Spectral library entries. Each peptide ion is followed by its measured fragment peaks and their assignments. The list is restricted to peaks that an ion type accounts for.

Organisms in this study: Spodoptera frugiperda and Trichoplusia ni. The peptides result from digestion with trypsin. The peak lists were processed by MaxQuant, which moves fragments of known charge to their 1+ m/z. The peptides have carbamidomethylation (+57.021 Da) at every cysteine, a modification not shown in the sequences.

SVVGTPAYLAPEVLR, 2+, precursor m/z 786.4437
136.076 = 14 "imm(Y)", 159.077 = 6 "int(GT)",
159.113 = 27 "a2", 169.097 = 12 "b2-H2O",
175.119 = 20 "y1", 187.108 = 32 "b2",
201.123 = 13 "int(EV-CO)", 229.118 = 5 "int(EV)",
240.134 = 6 "int(VGT-H2O)", 258.145 = 8 "int(VGT)",
286.176 = 7 "b3", 327.167 = 11 "int(GTPA)",
332.160 = 11 "int(PAY)", 343.198 = 5 "b4",
387.271 = 5 "y3", 426.236 = 5 "b5-H2O",
445.243 = 5 "int(PAYL)", 516.280 = 4 "int(PAYLA)",
596.340 = 5 "y5-NH3", 613.368 = 21 "y5",
684.403 = 22 "y6", 797.488 = 19 "y7",
960.550 = 22 "y8", 1031.592 = 11 "y9",
1128.640 = 100 "y10", 1286.708 = 16 "y12"
Match confidence: high